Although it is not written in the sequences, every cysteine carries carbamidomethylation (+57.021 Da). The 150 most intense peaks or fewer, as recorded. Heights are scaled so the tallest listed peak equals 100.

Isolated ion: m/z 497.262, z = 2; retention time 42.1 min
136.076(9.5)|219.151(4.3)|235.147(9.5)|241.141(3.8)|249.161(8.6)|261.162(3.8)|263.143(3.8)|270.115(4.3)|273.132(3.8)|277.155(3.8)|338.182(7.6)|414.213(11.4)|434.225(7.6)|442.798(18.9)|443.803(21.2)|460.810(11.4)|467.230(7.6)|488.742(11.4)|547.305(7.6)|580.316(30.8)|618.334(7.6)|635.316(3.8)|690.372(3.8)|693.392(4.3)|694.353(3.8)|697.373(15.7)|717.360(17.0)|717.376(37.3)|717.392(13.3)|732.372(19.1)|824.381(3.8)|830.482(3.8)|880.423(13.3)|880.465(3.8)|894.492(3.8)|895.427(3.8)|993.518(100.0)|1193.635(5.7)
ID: IYHIEYR
How sure: 0.99
PTMs: none
Chemical formula: C47H68N12O12
Theoretical neutral mass: 992.5080 Da
Bond coverage: 5 of 6
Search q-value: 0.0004
Source protein: Phospholipid-transporting ATPase (D915_003015, A0A4E0S190)
Position in protein: 1782-1788
Taxon: Fasciola hepatica
Peak labels:
- immonium Y, 136.076
- a(2), 249.161
- b(2), 277.155
- y(2), 338.182
- b(3), 414.213
- y(3), 467.230
- p-17(2+), 488.742
- y(4), 580.316
- y(5), 717.360
- y(6), 880.423
- p, 993.518

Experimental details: The specimen is from Fasciola hepatica. Conditions of this sample: material: extracellular vesicles from excretory-secretory products; time: adult stage, 5 h culture; extract: gravity flow dialysis isolation. Cleavage enzyme: trypsin.